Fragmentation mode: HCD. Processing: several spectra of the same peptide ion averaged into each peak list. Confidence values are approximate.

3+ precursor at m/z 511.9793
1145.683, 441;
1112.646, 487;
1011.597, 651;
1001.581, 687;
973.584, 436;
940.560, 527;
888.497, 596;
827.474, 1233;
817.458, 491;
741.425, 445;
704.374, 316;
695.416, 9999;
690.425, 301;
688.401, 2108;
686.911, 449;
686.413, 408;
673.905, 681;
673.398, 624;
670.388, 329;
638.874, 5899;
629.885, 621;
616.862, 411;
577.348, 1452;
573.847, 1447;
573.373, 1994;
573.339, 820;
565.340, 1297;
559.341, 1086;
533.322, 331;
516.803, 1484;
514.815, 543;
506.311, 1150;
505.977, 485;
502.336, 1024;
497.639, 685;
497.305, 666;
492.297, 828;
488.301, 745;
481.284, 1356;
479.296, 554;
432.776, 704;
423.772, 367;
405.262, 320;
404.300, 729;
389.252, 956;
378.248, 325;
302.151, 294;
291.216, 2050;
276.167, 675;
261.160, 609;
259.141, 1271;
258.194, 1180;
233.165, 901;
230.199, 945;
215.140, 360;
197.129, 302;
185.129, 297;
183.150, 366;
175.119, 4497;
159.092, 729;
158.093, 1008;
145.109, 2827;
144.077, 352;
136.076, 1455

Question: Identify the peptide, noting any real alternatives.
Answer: [iTRAQ4plex]-LFTAIRDALITR (0.99)

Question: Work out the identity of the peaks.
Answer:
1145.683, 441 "b9";
1112.646, 487 "y10-NH3";
1011.597, 651 "y9-NH3";
1001.581, 687 "n/a";
973.584, 436 "n/a";
940.560, 527 "y8-NH3";
888.497, 596 "n/a";
827.474, 1233 "y7-NH3";
817.458, 491 "n/a";
741.425, 445 "n/a";
704.374, 316 "n/a";
695.416, 9999 "n/a";
690.425, 301 "n/a";
688.401, 2108 "y6";
686.911, 449 "n/a";
686.413, 408 "n/a";
673.905, 681 "n/a";
673.398, 624 "n/a";
670.388, 329 "y6-H2O";
638.874, 5899 "y11++";
629.885, 621 "b10++";
616.862, 411 "n/a";
577.348, 1452 "b4";
573.847, 1447 "n/a";
573.373, 1994 "y5";
573.339, 820 "b9++";
565.340, 1297 "y10++";
559.341, 1086 "b4-H2O";
533.322, 331 "n/a";
516.803, 1484 "b8++";
514.815, 543 "y9++";
506.311, 1150 "b3";
505.977, 485 "precursor-H2O+++";
502.336, 1024 "y4";
497.639, 685 "n/a";
497.305, 666 "n/a";
492.297, 828 "n/a";
488.301, 745 "b3-H2O";
481.284, 1356 "b7++";
479.296, 554 "y8++";
432.776, 704 "n/a";
423.772, 367 "b6++";
405.262, 320 "b2";
404.300, 729 "n/a";
389.252, 956 "y3";
378.248, 325 "n/a";
302.151, 294 "n/a";
291.216, 2050 "n/a";
276.167, 675 "y2";
261.160, 609 "n/a";
259.141, 1271 "y2-NH3";
258.194, 1180 "b1";
233.165, 901 "n/a";
230.199, 945 "a1";
215.140, 360 "internal-IT";
197.129, 302 "internal-IT-H2O";
185.129, 297 "internal-AI";
183.150, 366 "n/a";
175.119, 4497 "y1";
159.092, 729 "n/a";
158.093, 1008 "y1-NH3";
145.109, 2827 "tag ion";
144.077, 352 "n/a";
136.076, 1455 "n/a"

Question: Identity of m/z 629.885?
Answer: The ion b10++ gives the peak at m/z 629.885; it corresponds to the first 10 residues (LFTAIRDALI), charge 2+.

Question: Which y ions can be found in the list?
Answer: y1, y2, y3, y4, y5, y6, y8, y9, y10 and y11.

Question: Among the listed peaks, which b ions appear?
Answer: b1, b2, b3, b4, b6, b7, b8, b9 and b10.